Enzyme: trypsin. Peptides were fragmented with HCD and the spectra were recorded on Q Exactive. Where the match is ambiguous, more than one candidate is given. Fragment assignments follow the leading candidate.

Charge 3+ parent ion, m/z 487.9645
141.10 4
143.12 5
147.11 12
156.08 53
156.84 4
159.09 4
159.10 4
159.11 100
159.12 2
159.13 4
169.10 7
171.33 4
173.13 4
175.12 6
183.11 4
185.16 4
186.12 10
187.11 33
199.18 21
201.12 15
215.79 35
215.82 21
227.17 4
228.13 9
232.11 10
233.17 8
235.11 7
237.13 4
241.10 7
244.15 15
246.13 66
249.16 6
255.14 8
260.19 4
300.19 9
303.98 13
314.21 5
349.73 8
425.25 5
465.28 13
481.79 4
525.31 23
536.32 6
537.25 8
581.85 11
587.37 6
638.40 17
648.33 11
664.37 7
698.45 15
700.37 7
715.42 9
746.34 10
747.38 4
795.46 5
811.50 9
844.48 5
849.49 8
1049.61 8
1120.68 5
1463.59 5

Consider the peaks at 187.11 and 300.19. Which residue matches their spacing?
Gap 113.08: leucine or isoleucine (L/I), residue mass 113.08.

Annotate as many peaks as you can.
- 156.08: y1
- 159.11: a2
- 169.10: b2-H2O
- 173.13: internal IS-CO
- 183.11: internal IS-H2O
- 187.11: b2
- 199.18: internal LI-CO
- 201.12: internal IS
- 227.17: internal LI
- 255.14: y2
- 300.19: b3
- 425.25: y7²⁺
- 465.28: y4
- 481.79: y8²⁺
- 525.31: y9²⁺
- 536.32: y5
- 581.85: y10²⁺
- 638.40: y11²⁺
- 664.37: y6
- 849.49: y7
- 1049.61: y9

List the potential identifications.
- SVLISLK[+57.0215]QAPLVH - strong

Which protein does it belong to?
Clathrin light chain A (CLTA, P04973), residues 231 to 243.